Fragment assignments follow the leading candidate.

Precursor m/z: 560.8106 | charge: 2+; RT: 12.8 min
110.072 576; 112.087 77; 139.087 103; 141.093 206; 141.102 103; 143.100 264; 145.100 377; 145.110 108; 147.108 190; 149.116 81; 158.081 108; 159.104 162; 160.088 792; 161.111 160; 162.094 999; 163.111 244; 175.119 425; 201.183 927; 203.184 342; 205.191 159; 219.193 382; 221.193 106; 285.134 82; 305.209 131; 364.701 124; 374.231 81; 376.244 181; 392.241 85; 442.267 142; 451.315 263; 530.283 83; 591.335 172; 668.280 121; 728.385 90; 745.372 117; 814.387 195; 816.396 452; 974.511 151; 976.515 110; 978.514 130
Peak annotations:
110.072,immonium H
175.119,y1
376.244,b1
591.335,b3
305.209,tag ion
364.701,b4^2
745.372,y6
530.283,y4
112.087,immonium R-NH3
Proposed sequence: [iTRAQ8plex]-ASQHFAR
Confidence: 90%
Modifications: an iTRAQ 8-plex tag on the N-terminus | Mass error: -2.3 ppm | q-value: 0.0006 | Protein match: Collagen alpha-3(VI) chain (COL6A3, P12111) | Protein positions: 2657-2663 | Species: Homo sapiens | Precursor neutral mass: 1119.607 Da

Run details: The sample under study is from Homo sapiens. Recorded for this sample: material: uterosacral ligament connective tissue. Peptides were generated by digestion with trypsin. Mass spectrometer: Q Exactive.